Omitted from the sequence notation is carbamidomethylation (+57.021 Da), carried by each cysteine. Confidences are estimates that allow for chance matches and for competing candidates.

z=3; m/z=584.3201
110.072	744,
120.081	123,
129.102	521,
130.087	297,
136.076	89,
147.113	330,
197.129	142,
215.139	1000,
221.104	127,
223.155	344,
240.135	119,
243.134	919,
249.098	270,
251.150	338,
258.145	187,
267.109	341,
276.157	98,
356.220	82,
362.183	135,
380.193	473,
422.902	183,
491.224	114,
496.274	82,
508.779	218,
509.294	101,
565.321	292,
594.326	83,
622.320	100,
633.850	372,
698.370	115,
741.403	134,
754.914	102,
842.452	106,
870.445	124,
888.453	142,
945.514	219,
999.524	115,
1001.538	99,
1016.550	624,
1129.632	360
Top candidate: LELEHLASVRAAGQEK [near certain, 99%]
PTMs: none | Monoisotopic mass: 1749.9373 Da | Error: +0.6 ppm | Intensity explained: 85% | Cleavages seen: 8 of 15 | Order taken from the database: L1-E2, S8-Q14
Explained peaks:
110.072	744 = H immonium,
120.081	123 = ?,
129.102	521 = y1-H2O,
130.087	297 = y1-NH3,
136.076	89 = ?,
147.113	330 = y1,
197.129	142 = ?,
215.139	1000 = a2,
221.104	127 = ?,
223.155	344 = int HL-CO,
240.135	119 = ?,
243.134	919 = b2,
249.098	270 = int EH-H2O,
251.150	338 = int HL,
258.145	187 = y2-H2O,
267.109	341 = int EH,
276.157	98 = y2,
356.220	82 = b3,
362.183	135 = int LEH-H2O,
380.193	473 = int LEH,
422.902	183 = ?,
491.224	114 = ?,
496.274	82 = ?,
508.779	218 = y10++,
509.294	101 = ?,
565.321	292 = y11++,
594.326	83 = a5,
622.320	100 = b5,
633.850	372 = y12++,
698.370	115 = y13++,
741.403	134 = y7-H2O,
754.914	102 = y14++,
842.452	106 = ?,
870.445	124 = ?,
888.453	142 = ?,
945.514	219 = y9,
999.524	115 = y10-NH3,
1001.538	99 = ?,
1016.550	624 = y10,
1129.632	360 = y11

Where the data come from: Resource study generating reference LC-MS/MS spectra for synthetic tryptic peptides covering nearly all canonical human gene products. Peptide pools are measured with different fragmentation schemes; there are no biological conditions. Conditions of this sample: run type: standard. Peptides were fragmented with HCD. Sample: chemically synthesised peptides.